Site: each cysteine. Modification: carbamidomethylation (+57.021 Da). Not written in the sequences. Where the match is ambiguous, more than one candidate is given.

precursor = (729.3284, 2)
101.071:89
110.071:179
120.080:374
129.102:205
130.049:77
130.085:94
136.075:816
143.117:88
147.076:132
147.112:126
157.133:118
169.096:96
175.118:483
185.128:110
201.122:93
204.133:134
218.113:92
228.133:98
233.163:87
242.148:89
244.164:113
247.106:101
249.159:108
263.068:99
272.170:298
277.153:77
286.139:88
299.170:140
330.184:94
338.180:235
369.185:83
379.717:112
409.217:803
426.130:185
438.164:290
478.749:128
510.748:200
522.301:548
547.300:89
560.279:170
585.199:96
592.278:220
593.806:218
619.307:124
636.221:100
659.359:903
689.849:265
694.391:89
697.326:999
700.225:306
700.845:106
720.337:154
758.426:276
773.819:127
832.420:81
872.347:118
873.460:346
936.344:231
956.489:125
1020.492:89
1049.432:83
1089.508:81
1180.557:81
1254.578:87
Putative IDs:
* [Gln->pyro-Glu]-QYYM[Oxidation]DVHIAYR (0.99)
Modifications: cyclisation to pyroglutamate on the N-terminus and oxidation on M4; Molecular formula: C67H92N16O19S; Calculated monoisotopic mass: 1456.6445 Da; Precursor mass error: -1.6 ppm; Intensity explained: 66%; Bonds covered: 9 of 10; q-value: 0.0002; Neutral mass: 1456.642 Da; Residues the ladder does not order: Q1-Y2
Ion assignments: {"y1+": 175.118, "y2+": 338.180, "y3+": 409.217, "y4+": 522.301, "y5+": 659.359, "y5++": 330.184, "y6+": 758.426, "y6++": 379.717, "y7+": 873.460, "y8+": 1020.492, "y8++": 510.748, "y9++": 592.278, "b3+": 438.164, "b4+": 585.199, "b5+": 700.225, "b7+": 936.344, "b8+": 1049.432, "y8-CH4SO+": 956.489, "y8-CH4SO++": 478.749, "y9-CH4SO++": 560.279, "a2+": 247.106, "precursor-CH4SO++": 697.326, "int IA-CO": 157.133, "int IA": 185.128, "int M[Oxidation]D": 263.068, "int YM[Oxidation]D": 426.130, "imm(Q)": 101.071, "imm(H)": 110.071, "imm(Y)": 136.075}

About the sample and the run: The sample was digested using trypsin. The mass spectrometer used was Q Exactive, with HCD as the fragmentation method.